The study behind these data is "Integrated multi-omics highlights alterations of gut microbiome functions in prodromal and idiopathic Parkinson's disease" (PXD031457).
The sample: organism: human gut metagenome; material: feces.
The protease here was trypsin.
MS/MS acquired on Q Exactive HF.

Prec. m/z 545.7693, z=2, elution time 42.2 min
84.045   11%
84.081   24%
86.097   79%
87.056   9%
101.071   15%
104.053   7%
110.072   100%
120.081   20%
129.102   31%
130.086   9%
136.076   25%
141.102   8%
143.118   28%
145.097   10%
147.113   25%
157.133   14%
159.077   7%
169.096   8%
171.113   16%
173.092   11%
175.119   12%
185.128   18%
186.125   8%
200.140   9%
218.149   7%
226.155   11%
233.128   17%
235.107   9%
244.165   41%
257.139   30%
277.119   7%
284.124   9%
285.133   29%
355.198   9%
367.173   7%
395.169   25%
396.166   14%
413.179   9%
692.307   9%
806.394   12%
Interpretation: HFEFGTQPK
Probability: 0.90
Monoisotopic mass: 1089.5243 Da | Explained intensity: 51% | Bond coverage: 3 of 8 | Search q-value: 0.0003
Fragment matches:
110.072,H immonium
244.165,y2
129.102,y1-H2O
257.139,a2
285.133,b2
147.113,y1
84.081,K-NH3 immonium
120.081,F immonium
101.071,Q immonium
396.166,b3-H2O
806.394,y7
84.045,E-H2O immonium
226.155,y2-H2O
130.086,y1-NH3
355.198,y3-NH3